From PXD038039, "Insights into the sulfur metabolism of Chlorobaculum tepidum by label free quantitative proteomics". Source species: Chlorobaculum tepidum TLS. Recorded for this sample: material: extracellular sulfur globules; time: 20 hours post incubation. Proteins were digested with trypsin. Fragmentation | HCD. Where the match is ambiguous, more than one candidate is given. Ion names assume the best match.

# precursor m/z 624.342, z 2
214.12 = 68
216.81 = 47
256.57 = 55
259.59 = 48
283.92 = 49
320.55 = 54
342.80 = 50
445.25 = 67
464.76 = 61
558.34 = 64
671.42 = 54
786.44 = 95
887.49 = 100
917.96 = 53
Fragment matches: y9 at 887.49; y8 at 786.44; b3 at 214.12; y5 at 445.25; y6 at 558.34; y7 at 671.42
What it could be:
1. GGVFTDILAAAGR (near certain)
Mods: none | Chemical formula: C55H90N16O17 | Explained intensity: 52% | Bonds covered: 6 of 12 | Source protein: Bacteriochlorophyll c-binding protein (csmA, P0A314) | Position in protein: 4-16 | Organism: Chlorobaculum tepidum | Cleavage: one end was not made by the enzyme | Order taken from the database: G1-V3, A9-R13